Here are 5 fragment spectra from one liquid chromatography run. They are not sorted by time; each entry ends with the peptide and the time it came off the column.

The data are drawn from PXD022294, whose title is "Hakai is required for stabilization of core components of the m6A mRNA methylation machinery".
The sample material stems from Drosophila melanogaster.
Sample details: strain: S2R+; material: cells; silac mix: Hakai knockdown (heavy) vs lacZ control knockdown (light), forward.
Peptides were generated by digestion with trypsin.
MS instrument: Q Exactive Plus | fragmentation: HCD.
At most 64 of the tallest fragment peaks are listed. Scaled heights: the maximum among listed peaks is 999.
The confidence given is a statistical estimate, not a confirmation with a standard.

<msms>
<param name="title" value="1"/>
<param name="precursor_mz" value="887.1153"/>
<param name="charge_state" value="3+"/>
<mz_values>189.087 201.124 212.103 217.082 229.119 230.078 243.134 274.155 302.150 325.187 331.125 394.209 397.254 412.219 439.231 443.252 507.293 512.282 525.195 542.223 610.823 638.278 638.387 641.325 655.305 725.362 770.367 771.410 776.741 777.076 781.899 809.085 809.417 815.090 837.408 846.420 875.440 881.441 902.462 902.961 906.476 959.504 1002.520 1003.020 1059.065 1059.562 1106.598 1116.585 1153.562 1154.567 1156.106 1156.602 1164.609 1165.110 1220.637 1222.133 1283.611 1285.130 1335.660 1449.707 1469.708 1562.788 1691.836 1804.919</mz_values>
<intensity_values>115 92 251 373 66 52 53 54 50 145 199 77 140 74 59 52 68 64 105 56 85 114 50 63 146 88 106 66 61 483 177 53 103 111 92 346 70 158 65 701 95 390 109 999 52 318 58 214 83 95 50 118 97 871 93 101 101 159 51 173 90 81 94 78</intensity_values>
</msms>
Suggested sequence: TDNPNLSIIEINDNSIK[Label:13C(6)15N(2)]EEDLEK[Label:13C(6)15N(2)]
Reliability: 99%
Identified fragments: [(189.087, "a2"), (201.124, "internal LS"), (212.103, "internal NP"), (217.082, "b2"), (229.119, "internal DL"), (230.078, "internal DN"), (243.134, "internal IE"), (325.187, "internal PNL"), (331.125, "b3"), (397.254, "y3"), (412.219, "internal PNLS"), (439.231, "internal NPNL"), (443.252, "internal SIIE"), (512.282, "y4"), (525.195, "b5-NH3"), (542.223, "b5"), (610.823, "y10^2+"), (638.278, "b6-NH3"), (638.387, "internal PNLSII"), (641.325, "y5"), (655.305, "b6"), (725.362, "y12^2+"), (770.367, "y6"), (777.076, "y20^3+"), (781.899, "y13^2+"), (815.090, "y21^3+"), (837.408, "b8-H2O"), (846.420, "y14^2+"), (881.441, "parent-NH3^3+"), (902.961, "y15^2+"), (906.476, "y7"), (959.504, "y16^2+"), (1003.020, "y17^2+"), (1059.562, "y18^2+"), (1106.598, "y9"), (1116.585, "y19^2+"), (1156.106, "y20-H2O^2+"), (1156.602, "y20-NH3^2+"), (1165.110, "y20^2+"), (1220.637, "y10"), (1222.133, "y21^2+"), (1335.660, "y11"), (1449.707, "y12"), (1562.788, "y13"), (1691.836, "y14"), (1804.919, "y15")]
Eluted at 111.3 min

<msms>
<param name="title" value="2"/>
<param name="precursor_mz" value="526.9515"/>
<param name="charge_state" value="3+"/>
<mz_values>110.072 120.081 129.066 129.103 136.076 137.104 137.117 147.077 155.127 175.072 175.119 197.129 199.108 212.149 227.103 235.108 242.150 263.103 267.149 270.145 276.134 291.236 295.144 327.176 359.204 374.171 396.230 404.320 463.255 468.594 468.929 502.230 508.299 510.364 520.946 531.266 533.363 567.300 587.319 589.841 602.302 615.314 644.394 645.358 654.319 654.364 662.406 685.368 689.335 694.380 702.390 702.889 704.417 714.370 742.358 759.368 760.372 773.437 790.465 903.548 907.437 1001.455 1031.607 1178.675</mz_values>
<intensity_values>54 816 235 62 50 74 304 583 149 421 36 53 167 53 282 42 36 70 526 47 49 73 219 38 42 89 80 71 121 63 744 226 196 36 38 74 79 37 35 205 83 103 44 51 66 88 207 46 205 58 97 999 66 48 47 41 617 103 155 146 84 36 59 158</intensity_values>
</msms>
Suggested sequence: SSPEFQLQEELK[Label:13C(6)15N(2)]K[Label:13C(6)15N(2)]
Reliability: 99%
Identified fragments: [(120.081, "imm. F"), (137.117, "y1-H2O"), (147.077, "a2"), (155.127, "y1"), (175.072, "b2"), (199.108, "internal PE-CO"), (227.103, "internal PE"), (242.150, "internal QL"), (276.134, "internal FQ"), (291.236, "y2"), (374.171, "internal PEF"), (404.320, "y3"), (468.929, "y11^3+"), (502.230, "internal PEFQ"), (520.946, "parent-H2O^3+"), (533.363, "y4"), (589.841, "y9^2+"), (615.314, "internal PEFQL"), (644.394, "y5-H2O"), (645.358, "y10-H2O^2+"), (654.364, "y10^2+"), (662.406, "y5"), (694.380, "y11-NH3^2+"), (702.889, "y11^2+"), (773.437, "y6-NH3"), (790.465, "y6"), (903.548, "y7"), (1031.607, "y8"), (1178.675, "y9")]
Eluted at 74.0 min

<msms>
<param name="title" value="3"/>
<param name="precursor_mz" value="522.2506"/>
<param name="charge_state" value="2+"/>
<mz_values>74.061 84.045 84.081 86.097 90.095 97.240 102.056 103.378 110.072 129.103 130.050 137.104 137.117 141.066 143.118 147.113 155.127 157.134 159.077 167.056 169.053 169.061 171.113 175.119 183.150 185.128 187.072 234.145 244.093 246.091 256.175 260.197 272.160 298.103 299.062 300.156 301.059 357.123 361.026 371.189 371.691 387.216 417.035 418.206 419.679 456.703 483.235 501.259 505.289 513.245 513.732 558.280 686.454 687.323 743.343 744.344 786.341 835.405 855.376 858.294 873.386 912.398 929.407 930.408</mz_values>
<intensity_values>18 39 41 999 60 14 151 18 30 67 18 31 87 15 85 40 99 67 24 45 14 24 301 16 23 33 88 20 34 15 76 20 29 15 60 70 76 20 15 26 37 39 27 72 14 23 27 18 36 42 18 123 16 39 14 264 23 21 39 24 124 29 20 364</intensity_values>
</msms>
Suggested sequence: LGEGEGNMTK[Label:13C(6)15N(2)]
Reliability: 99%
Identified fragments: [(74.061, "imm. T"), (84.045, "imm. E-H2O"), (86.097, "imm. L/I"), (102.056, "imm. E"), (137.117, "y1-H2O"), (143.118, "a2"), (155.127, "y1"), (159.077, "internal GE-CO"), (169.061, "internal GE-H2O"), (171.113, "b2"), (187.072, "internal GE"), (244.093, "internal GEG"), (246.091, "internal NM"), (256.175, "y2"), (272.160, "a3"), (300.156, "b3"), (387.216, "y3"), (456.703, "y9-H2O^2+"), (501.259, "y4"), (513.245, "parent-H2O^2+"), (513.732, "parent-NH3^2+"), (558.280, "y5"), (687.323, "y6"), (744.344, "y7"), (855.376, "y8-H2O"), (873.386, "y8"), (912.398, "y9-H2O"), (930.408, "y9")]
Eluted at 22.6 min

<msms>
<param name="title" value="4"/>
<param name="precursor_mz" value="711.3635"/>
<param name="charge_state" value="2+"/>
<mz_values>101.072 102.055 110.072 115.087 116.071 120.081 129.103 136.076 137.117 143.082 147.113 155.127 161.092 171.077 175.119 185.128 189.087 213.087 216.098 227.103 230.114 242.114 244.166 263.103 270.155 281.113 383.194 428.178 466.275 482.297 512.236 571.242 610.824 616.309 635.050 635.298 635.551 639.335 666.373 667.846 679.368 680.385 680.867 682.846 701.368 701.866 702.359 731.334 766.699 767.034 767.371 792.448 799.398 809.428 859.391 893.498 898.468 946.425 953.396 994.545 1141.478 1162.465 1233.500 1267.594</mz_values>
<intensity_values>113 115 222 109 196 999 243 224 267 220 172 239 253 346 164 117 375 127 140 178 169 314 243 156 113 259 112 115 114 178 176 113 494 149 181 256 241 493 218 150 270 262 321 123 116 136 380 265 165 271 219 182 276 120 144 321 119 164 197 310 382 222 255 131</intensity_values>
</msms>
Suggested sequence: SGGPETTLGR[Label:13C(6)15N(4)]WDK[Label:13C(6)15N(2)]
Reliability: 99%
Identified fragments: [(102.055, "imm. E"), (137.117, "y1-H2O"), (155.127, "y1"), (270.155, "y2"), (428.178, "b5"), (610.824, "y10^2+"), (639.335, "y11^2+"), (667.846, "y12^2+"), (679.368, "y5"), (702.359, "parent-H2O^2+"), (792.448, "y6"), (893.498, "y7"), (994.545, "y8"), (1267.594, "b12")]
Eluted at 56.1 min

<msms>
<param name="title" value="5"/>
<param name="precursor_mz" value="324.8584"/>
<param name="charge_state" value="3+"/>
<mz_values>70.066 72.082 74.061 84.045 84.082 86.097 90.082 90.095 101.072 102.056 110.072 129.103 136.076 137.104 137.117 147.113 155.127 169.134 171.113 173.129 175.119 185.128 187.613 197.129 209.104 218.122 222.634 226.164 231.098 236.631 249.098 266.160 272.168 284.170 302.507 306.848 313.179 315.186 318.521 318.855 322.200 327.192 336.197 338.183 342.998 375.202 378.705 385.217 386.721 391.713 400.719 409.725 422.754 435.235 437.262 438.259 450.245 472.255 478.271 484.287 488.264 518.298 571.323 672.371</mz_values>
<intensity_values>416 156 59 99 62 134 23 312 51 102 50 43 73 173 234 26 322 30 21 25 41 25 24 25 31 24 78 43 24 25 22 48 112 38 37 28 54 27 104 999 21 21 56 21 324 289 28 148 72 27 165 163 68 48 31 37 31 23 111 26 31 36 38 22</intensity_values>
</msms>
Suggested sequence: QPR[Label:13C(6)15N(4)]PVTEK[Label:13C(6)15N(2)]
Reliability: 99%
Identified fragments: [(70.066, "imm. P"), (72.082, "imm. V"), (74.061, "imm. T"), (84.045, "imm. E-H2O"), (101.072, "a1"), (102.056, "imm. E"), (137.117, "y1-H2O"), (155.127, "y1"), (169.134, "internal PV-CO"), (187.613, "b3-H2O^2+"), (197.129, "internal PV"), (231.098, "internal TE"), (236.631, "b4-NH3^2+"), (266.160, "y2-H2O"), (284.170, "y2"), (318.855, "parent-H2O^3+"), (336.197, "b6-H2O^2+"), (375.202, "b3-NH3"), (385.217, "y3"), (400.719, "b7-H2O^2+"), (409.725, "b7^2+"), (422.754, "y7^2+"), (472.255, "b4-NH3"), (484.287, "y4"), (571.323, "b5-NH3"), (672.371, "b6-NH3")]
Eluted at 10.0 min